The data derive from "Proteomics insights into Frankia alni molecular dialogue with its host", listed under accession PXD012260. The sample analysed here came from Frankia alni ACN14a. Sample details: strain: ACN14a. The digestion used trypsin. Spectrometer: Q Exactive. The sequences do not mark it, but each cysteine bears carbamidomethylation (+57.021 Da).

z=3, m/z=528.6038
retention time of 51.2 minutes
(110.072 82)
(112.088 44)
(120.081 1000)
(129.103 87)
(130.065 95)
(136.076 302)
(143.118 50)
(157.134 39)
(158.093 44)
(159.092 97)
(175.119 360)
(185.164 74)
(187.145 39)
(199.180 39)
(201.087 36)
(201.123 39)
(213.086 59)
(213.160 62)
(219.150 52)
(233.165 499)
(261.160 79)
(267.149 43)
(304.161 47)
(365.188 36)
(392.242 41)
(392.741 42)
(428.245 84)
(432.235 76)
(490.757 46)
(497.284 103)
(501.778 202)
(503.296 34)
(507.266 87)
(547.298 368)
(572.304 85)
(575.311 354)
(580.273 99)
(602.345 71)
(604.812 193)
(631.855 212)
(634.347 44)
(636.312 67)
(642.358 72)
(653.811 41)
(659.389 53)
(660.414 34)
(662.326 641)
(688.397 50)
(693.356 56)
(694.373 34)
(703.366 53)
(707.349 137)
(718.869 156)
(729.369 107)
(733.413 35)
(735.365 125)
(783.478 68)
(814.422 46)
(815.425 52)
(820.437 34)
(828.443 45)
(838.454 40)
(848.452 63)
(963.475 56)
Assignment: FIDDLSNWYVRR (0.99)
PTMs: none; Chemical formula: C73H106N20O20; Monoisotopic mass: 1582.7892 Da; Precursor mass error: +0.2 ppm; Bond coverage: 6 of 11; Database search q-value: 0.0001; From protein: Isoleucine--tRNA ligase (ileS, Q0RNN0); Position in protein: 756-767; Measured neutral mass: 1582.790 Da
Ion assignments: 112.088 imm(R-17), 120.081 imm(F), 136.076 imm(Y), 158.093 y1-17, 159.092 imm(W), 175.119 y1, 201.123 internal LS, 233.165 a2, 261.160 b2, 490.757 y7^2, 547.298 y8^2, 604.812 y9^2, 653.811 y10-17^2, 662.326 y10^2, 718.869 y11^2, 963.475 y7-17